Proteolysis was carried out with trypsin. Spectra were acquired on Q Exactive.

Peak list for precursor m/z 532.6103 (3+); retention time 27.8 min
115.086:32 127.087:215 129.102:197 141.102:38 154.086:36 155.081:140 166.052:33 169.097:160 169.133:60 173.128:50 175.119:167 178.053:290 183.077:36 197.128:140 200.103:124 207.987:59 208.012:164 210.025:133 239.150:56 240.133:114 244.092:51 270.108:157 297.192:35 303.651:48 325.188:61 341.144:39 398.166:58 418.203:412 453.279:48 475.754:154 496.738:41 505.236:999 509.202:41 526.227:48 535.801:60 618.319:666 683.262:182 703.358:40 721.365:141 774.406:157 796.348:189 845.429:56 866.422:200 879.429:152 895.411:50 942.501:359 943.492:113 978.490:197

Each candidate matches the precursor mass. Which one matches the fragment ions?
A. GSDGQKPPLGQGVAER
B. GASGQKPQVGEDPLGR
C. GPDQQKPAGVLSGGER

C
Ion matches (b and y): 1 for A, 1 for B and 14 for C.

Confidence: 99%
Fragment matches: [(127.087, "a2"), (141.102, "int(PA-CO)"), (155.081, "b2"), (169.097, "int(PA)"), (175.119, "y1"), (244.092, "int(DQ)"), (270.108, "b3"), (297.192, "int(KPA)"), (325.188, "int(PAGV)"), (341.144, "int(PDQ)"), (398.166, "b4"), (418.203, "y4"), (505.236, "y5"), (509.202, "b5-NH3"), (526.227, "b5"), (535.801, "y11²⁺"), (618.319, "y6"), (721.365, "y14²⁺"), (774.406, "y8"), (879.429, "b9"), (942.501, "y10"), (978.490, "b10")]